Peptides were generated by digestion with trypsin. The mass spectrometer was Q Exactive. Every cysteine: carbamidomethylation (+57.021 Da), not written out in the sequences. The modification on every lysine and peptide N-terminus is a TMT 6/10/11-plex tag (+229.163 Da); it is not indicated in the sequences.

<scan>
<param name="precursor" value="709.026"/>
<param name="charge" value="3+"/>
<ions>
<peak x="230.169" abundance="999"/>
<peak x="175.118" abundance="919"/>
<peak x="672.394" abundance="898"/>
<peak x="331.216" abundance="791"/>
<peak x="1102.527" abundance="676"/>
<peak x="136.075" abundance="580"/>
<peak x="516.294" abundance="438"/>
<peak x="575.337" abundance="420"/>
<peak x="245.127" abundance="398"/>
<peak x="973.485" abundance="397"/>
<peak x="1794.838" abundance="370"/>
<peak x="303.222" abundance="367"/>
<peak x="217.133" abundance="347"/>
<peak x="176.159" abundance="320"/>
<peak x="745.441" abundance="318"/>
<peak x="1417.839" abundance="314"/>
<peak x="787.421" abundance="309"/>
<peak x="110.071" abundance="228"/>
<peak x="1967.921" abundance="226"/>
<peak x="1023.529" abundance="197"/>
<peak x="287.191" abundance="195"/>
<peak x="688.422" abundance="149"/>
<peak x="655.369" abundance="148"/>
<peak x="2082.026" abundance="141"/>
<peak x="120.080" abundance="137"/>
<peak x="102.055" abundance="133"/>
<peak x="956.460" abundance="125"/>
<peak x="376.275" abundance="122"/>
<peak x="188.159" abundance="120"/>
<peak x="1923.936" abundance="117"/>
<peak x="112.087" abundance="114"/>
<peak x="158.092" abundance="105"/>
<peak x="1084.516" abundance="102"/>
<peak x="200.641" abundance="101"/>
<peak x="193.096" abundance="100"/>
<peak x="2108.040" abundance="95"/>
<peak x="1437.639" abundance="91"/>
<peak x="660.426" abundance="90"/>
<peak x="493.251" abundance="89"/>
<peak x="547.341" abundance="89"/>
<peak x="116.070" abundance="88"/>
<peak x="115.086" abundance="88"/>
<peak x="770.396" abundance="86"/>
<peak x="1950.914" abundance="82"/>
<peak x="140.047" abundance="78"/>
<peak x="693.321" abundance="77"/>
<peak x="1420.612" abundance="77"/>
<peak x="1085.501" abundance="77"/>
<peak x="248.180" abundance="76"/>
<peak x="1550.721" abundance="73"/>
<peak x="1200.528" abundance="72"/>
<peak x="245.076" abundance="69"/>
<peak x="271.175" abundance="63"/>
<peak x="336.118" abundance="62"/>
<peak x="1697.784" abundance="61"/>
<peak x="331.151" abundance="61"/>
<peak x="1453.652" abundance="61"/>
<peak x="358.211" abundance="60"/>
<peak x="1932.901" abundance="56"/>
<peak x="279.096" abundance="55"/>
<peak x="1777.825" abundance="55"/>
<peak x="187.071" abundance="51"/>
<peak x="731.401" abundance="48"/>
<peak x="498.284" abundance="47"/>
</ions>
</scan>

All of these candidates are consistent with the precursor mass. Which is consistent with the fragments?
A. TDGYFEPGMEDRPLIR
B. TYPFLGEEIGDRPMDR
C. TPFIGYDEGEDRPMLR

Answer: C
Per candidate, the matched b and y ions number 4 for A, 4 for B and 16 for C.

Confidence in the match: near certain, 99%
Annotation: 230.17 whole tag, 175.12 y1, 672.39 y5, 331.22 b1, 1102.53 y9, 136.08 imm. Y, 516.29 y4, 575.34 b3, 245.13 int. PF, 973.49 y8, 1794.84 y15, 303.22 a1, 217.13 int. PF-CO, 745.44 b5, 787.42 y6, 1023.53 b7, 688.42 b4, 655.37 y5-NH3, 120.08 imm. F, 102.06 imm. E, 956.46 y8-NH3, 112.09 imm. R-NH3, 158.09 y1-NH3, 1084.52 y9-H2O, 1437.64 y12, 660.43 a4, 547.34 a3, 770.40 y6-NH3, 693.32 int. PFIGYD, 1420.61 y12-NH3, 1085.50 y9-NH3, 1550.72 y13, 1200.53 y10-NH3, 245.08 int. DE, 271.18 y2-NH3, 336.12 int. GYD, 1697.78 y14, 1453.65 b11, 358.21 int. PFI, 279.10 int. YD, 1777.83 y15-NH3, 187.07 int. EG, 498.28 y4-H2O